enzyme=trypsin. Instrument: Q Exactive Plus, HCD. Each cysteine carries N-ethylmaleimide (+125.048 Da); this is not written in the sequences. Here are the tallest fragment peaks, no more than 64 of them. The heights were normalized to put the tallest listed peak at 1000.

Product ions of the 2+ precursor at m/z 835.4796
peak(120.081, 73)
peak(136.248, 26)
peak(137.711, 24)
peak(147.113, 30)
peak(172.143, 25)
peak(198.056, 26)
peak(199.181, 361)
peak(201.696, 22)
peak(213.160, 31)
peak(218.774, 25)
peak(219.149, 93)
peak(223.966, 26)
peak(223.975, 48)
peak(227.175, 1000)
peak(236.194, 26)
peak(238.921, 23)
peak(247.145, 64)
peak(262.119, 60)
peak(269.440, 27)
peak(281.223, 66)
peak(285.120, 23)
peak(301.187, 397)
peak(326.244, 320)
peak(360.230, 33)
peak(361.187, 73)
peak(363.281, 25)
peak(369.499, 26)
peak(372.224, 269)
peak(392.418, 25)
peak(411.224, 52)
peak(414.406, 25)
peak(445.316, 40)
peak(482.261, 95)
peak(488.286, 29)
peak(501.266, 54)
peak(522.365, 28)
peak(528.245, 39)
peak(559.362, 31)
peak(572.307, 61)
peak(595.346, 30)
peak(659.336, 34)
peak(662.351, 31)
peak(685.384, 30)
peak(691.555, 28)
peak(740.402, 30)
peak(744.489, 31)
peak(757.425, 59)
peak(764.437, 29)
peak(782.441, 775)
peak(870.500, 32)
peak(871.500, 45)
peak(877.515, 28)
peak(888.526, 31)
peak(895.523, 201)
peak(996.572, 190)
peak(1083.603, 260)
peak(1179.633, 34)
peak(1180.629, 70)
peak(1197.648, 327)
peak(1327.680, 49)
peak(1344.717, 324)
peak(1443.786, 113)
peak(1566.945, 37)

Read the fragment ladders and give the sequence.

Precursor neutral mass is 1668.945 Da (m/z 835.4796, charge state 2+).

The y ions, taken from the C-terminus, build up from water plus a proton (19.018):
y1 147.113: +128.095 = K
y3 301.187: +154.074 = a gap (could be G + P, in either order)
y4 372.224: +71.037 = A
y5 501.266: +129.042 = E
y6 572.307: +71.041 = A
y7 685.384: +113.077 = L/I
y8 782.441: +97.057 = P
y9 895.523: +113.082 = L/I
y10 996.572: +101.049 = T
y11 1083.603: +87.031 = S
y12 1197.648: +114.045 = N
y13 1344.717: +147.069 = F
y14 1443.786: +99.069 = V
Last y ion to MH+: 226.17 = perhaps L/I + L/I

Series: b; read from: N-terminus; start: a proton (1.007):
b2 227.175: +226.168 = perhaps L/I + L/I
b3 326.244: +99.069 = V
b(n) 888.526: +562.282 = residues left unassigned

Reading, N- to C-terminus: <226.168>VFNSTLPLAEA<154.074>K (unresolved stretches are given as masses). I and L are not distinguished.

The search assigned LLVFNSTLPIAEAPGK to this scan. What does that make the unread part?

Gap 226.168 -> LL (226.168)
Gap 154.074 -> PG (154.074)
Whole peptide: calculated 1668.945 Da, measured 1668.945.

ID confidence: firm, 99%
What each peak is: {"120.081": "immonium F", "147.113": "y1", "199.181": "a2", "213.160": "int(LV)", "219.149": "int(VF-CO)", "227.175": "b2", "247.145": "int(VF)", "262.119": "int(FN)", "301.187": "y3", "326.244": "b3", "360.230": "int(LVF)", "361.187": "int(VFN)", "372.224": "y4", "411.224": "int(PIAE)", "482.261": "int(PIAEA)", "501.266": "y5", "572.307": "y6", "685.384": "y7", "757.425": "b7-H2O", "764.437": "y8-H2O", "782.441": "y8", "870.500": "b8-H2O", "871.500": "b8-NH3", "877.515": "y9-H2O", "888.526": "b8", "895.523": "y9", "996.572": "y10", "1083.603": "y11", "1179.633": "y12-H2O", "1180.629": "y12-NH3", "1197.648": "y12", "1327.680": "y13-NH3", "1344.717": "y13", "1443.786": "y14"}